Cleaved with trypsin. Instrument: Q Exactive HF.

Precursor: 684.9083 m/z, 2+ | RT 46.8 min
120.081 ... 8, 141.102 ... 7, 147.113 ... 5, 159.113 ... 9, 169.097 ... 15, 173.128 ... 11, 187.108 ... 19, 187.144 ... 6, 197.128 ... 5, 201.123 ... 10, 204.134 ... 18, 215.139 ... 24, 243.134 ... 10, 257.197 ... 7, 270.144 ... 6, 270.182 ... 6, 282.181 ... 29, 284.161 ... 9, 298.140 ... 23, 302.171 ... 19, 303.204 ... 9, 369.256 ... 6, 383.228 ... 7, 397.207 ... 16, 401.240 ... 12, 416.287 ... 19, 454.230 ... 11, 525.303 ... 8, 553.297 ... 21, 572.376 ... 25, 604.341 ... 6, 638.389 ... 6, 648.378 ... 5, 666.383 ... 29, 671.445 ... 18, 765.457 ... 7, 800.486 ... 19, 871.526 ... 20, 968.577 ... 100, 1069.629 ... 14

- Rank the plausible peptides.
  {"VSITPAEVGVLVGK": "very strong, 99%"}

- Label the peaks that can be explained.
  y1 at 147.113, a2 at 159.113, b2-H2O at 169.097, internal SI-CO at 173.128, b2 at 187.108, internal IT-CO at 187.144, internal IT-H2O at 197.128, internal SI at 201.123, y2 at 204.134, internal IT at 215.139, internal TPA at 270.144, internal GVL at 270.182, b3-H2O at 282.181, internal SIT-H2O at 284.161, internal PAE at 298.140, internal SIT at 302.171, y3 at 303.204, b4-H2O at 383.228, internal PAEV at 397.207, b4 at 401.240, y4 at 416.287, internal PAEVG at 454.230, internal PAEVGV at 553.297, y6 at 572.376, y7 at 671.445, y8 at 800.486, y9 at 871.526, y10 at 968.577, y11 at 1069.629